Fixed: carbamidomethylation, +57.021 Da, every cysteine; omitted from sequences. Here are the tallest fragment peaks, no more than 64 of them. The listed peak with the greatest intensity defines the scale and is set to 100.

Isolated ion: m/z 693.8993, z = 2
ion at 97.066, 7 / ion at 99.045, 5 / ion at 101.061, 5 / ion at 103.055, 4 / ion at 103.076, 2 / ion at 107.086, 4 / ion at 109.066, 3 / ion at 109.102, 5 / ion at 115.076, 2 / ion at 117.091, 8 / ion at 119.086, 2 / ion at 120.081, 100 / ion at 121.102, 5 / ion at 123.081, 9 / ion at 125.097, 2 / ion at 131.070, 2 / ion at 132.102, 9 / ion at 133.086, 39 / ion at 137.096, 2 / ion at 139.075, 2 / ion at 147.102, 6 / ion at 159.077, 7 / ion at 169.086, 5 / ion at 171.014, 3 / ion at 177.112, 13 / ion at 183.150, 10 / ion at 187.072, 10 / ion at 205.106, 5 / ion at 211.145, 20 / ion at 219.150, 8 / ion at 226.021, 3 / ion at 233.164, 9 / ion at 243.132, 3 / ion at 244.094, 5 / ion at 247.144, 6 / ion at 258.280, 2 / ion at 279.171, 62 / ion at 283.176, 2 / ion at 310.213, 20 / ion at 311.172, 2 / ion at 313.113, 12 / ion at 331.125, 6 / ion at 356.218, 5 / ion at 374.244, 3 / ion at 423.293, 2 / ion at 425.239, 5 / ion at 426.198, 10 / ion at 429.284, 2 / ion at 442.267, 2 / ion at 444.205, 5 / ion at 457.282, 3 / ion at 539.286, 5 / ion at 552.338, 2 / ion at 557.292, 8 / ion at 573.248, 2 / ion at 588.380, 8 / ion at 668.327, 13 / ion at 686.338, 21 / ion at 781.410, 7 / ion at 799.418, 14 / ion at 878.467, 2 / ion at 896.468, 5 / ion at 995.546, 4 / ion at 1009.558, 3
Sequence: unidentified
Measured neutral mass: 1385.784 Da

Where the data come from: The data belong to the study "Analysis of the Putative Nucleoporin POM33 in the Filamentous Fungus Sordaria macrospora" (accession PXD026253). The sample derives from Sordaria macrospora. Conditions of this sample: material: mycelium; medium: biomalt maize medium (BMM), liquid; time: 3 days growth; extract: anti-TagRFP-T pulldown, in-gel tryptic digest. The digest was prepared with trypsin. The instrument used was Q Exactive HF. The software merged each recognised isotope cluster into one peak at charge 1.